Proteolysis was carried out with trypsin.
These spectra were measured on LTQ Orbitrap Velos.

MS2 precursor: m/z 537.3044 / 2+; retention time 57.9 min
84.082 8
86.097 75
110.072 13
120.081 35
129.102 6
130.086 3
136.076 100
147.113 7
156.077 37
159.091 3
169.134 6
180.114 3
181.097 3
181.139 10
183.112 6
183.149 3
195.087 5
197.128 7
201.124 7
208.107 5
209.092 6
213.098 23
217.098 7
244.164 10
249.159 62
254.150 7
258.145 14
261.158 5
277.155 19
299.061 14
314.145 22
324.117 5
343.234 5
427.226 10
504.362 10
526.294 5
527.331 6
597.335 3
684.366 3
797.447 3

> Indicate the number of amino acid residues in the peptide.
10 residues long.

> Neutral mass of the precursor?
Result 1072.594 Da; calc: (m/z − 1.00728) × 2.

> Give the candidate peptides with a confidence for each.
{"YLLSAVLTGH": "99%"}

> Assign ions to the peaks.
immonium L/I at 86.097 | immonium H at 110.072 | immonium Y at 136.076 | y1 at 156.077 | int LS-H2O at 183.112 | y2-H2O at 195.087 | int LS at 201.124 | y2 at 213.098 | a2 at 249.159 | int SAV at 258.145 | b2 at 277.155 | y3 at 314.145 | y4 at 427.226 | y5 at 526.294 | y6 at 597.335 | y7 at 684.366 | y8 at 797.447

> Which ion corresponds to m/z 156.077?
Ion: y1. m/z: 156.077. Corresponds to the last residue (H), charge 1+.

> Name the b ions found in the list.
b2.

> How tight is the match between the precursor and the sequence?
Against the calculated m/z of 537.3031, the error is +2.4 ppm.

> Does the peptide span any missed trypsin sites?
No missed sites.